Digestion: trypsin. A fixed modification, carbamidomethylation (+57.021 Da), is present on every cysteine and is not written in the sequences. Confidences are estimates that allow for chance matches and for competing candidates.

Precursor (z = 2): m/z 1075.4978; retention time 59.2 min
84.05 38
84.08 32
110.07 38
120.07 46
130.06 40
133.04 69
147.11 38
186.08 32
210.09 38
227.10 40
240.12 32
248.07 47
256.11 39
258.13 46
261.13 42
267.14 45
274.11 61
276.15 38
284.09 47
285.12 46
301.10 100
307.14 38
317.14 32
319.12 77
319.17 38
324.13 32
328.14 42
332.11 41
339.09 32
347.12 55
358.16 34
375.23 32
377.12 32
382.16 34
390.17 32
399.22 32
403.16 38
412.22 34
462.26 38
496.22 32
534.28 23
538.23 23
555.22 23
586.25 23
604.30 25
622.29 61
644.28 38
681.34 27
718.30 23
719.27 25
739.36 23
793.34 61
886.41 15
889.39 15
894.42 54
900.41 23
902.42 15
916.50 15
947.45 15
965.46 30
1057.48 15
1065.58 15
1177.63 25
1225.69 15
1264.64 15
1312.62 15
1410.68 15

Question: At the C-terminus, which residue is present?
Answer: K = lysine.

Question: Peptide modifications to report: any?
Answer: No.

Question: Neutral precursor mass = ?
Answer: 2148.981 Da = 2 × (m/z − 1.00728).

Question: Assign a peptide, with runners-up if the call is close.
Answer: ASCWSFFSLVATGNCSVEK
Posterior probability: 0.99

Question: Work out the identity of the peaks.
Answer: 301.10 b(3)-H2O, 319.12 b(3), 622.29 y(5), 793.34 y(7), 894.42 y(8), 332.11 GNC internal, 276.15 y(2), 84.05 immonium E-H2O, 462.26 y(4), 147.11 y(1), 84.08 immonium K-NH3, 375.23 y(3), 965.46 y(9), 1177.63 y(11), 604.30 y(5)-H2O, 718.30 y(6)-H2O, 947.45 y(9)-H2O, 1264.64 y(12)